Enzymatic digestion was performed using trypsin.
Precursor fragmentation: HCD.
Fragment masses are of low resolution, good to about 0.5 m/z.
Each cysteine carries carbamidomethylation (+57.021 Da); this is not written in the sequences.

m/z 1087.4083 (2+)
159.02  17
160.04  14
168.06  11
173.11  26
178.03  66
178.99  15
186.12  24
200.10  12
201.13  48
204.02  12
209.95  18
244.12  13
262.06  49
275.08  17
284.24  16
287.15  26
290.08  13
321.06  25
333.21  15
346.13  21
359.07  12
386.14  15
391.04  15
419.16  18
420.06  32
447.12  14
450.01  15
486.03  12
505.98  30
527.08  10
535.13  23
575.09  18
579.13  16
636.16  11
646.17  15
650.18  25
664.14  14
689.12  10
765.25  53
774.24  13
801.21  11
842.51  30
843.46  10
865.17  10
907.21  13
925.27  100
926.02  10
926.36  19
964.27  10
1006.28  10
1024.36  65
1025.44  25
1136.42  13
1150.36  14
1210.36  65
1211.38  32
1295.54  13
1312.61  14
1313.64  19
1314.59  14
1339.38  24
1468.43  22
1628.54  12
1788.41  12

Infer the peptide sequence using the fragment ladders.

In neutral form, the 2+ precursor at m/z 1087.4083 has a mass of 2172.802 Da.

The y ions, taken from the C-terminus, build up from water plus a proton (19.018):
y2 262.06: +243.04 = a gap, perhaps D + K/Q, or E + N, or G + W, or R + S
y3 333.21: +71.15 = A
y4 420.06: +86.85 = S
y5 535.13: +115.07 = D
y6 650.18: +115.05 = D
y7 765.25: +115.07 = D
y8 925.27: +160.02 = C(+57.02)
y9 1024.36: +99.09 = V
y10 1210.36: +186.00 = W
y11 1339.38: +129.02 = E
y12 1468.43: +129.05 = E
y13 1628.54: +160.11 = C(+57.02)
y14 1788.41: +159.87 = C(+57.02)
Subtract the last y ion from the whole peptide (MH+): 385.40 = a stretch of undetermined residues

b-ion ladder, read starting at the N-terminus, from a single proton (1.007):
b2 201.13: +200.12 = a gap, perhaps A + E, or L/I + S, or T + V
b4 386.14: +185.01 = a gap, perhaps A + N, or G + K/Q
b(n) 964.27: +578.13 = a stretch of undetermined residues
b(n) 1150.36: +186.09 = W

That gives (200.12 Da)(185.01 Da)CCEEWVCDDDSA(243.04 Da); these steps do not settle the rest.

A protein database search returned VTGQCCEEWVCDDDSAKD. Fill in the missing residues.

200.12 = VT (calculated 200.116)
185.01 = GQ (calculated 185.080)
243.04 = KD (calculated 243.122)
Whole peptide: calculated 2172.803 Da, measured 2172.802.

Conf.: 0.99
Labelled peaks:
imm(W) 159.02
a2+ 173.11
b2+ 201.13
y2-H2O+ 244.12
y2+ 262.06
y3+ 333.21
b4+ 386.14
y4+ 420.06
y5+ 535.13
y6+ 650.18
b6-NH3+ 689.12
y7+ 765.25
y8-H2O+ 907.21
y8+ 925.27
b8+ 964.27
y9-H2O+ 1006.28
y9+ 1024.36
y9+ isotope 1025.44
b9+ 1150.36
y10+ 1210.36
y10+ isotope 1211.38
y11+ 1339.38
y12+ 1468.43
y13+ 1628.54
y14+ 1788.41